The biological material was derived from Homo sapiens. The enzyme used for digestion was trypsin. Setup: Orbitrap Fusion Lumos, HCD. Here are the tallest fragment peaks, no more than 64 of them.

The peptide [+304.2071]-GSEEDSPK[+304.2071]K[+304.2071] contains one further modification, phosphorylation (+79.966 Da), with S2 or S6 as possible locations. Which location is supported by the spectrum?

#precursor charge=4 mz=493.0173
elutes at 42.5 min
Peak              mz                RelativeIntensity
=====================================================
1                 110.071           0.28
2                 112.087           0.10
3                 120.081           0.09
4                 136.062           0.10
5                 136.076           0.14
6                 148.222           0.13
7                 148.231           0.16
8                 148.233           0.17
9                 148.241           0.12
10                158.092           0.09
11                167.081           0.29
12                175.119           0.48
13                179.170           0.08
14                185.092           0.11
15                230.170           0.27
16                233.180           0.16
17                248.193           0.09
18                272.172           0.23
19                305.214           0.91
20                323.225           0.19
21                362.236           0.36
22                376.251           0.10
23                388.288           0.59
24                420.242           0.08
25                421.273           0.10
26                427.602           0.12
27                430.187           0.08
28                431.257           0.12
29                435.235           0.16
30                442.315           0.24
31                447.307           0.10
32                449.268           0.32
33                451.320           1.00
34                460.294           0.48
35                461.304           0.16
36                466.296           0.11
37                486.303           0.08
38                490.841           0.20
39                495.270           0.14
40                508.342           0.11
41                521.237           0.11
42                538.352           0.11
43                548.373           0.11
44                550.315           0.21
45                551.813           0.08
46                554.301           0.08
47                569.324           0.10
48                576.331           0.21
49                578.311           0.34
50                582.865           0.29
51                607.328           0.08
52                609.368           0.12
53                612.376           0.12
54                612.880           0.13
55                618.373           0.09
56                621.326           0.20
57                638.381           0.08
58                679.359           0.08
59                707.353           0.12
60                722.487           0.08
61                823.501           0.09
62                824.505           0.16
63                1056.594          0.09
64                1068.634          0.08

For b2 at 449.268, b3 at 578.311 and b4 at 707.353, S6 gives a match and placement on S2 gives none. The modified site is S6, giving [+304.2071]-GSEEDS[+79.9663]PK[+304.2071]K[+304.2071].

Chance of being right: 99%
Labelled peaks:
y1: 451.320
whole tag: 305.214
b1: 362.236
b3: 578.311
b2: 449.268
y5-H3PO4++: 582.865
y2++: 442.315
a3: 550.315
y3++: 490.841
b2-H2O: 431.257
b4: 707.353
a2: 421.273
a4: 679.359